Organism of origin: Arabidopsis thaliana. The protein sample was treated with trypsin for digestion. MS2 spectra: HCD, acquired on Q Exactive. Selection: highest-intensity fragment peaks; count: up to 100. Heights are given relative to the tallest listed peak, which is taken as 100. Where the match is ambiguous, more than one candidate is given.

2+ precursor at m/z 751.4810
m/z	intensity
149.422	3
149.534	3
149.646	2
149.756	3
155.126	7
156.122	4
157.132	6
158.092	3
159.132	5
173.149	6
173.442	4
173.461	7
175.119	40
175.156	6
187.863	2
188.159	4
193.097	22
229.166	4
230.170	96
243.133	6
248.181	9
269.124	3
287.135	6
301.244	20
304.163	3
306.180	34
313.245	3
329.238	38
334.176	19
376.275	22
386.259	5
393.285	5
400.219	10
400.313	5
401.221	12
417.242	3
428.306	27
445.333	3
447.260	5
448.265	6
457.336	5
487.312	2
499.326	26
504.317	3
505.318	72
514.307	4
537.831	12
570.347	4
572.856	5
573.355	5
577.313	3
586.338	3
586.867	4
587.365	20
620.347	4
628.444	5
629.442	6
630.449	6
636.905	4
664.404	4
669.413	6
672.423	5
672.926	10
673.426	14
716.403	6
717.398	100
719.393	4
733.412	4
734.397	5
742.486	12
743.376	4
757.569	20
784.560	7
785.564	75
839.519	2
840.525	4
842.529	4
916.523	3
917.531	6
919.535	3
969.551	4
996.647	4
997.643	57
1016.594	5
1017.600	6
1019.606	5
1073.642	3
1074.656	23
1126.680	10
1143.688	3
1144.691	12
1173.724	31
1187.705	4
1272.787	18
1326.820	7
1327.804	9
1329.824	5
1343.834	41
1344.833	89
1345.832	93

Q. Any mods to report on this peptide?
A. Yes. Mods: a TMT 6/10/11-plex tag on the N-terminus, a TMT 6/10/11-plex tag on K3 and a TMT 6/10/11-plex tag on K7.

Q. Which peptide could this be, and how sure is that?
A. [+229.1629]-VVK[+229.1629]PDEK[+229.1629]
Match confidence: very strong, 99%
Other candidates: none in contention

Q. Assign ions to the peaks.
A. y_1+ at 376.275 | y_2+ at 505.318 | y_3+ at 620.347 | y_4+ at 717.398 | y_5+ at 1074.656 | y_5++ at 537.831 | y_6+ at 1173.724 | y_6++ at 587.365 | b_1+ at 329.238 | b_2+ at 428.306 | b_3+ at 785.564 | b_5+ at 997.643 | b_5++ at 499.326 | b_6+ at 1126.680 | y_2-H2O+ at 487.312 | a_1+ at 301.244 | a_2+ at 400.313 | a_3+ at 757.569 | int. VK[+229.1629] at 457.336 | int. K[+229.1629]PD at 570.347 | int. VK[+229.1629]PD at 669.413 | tag ion at 230.170

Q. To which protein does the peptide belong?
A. Small ribosomal subunit protein cS23z (At1g68590, Q9SX22), residues 76 to 82.

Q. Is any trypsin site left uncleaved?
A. Zero.

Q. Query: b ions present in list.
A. b1, b2, b3, b5 and b6.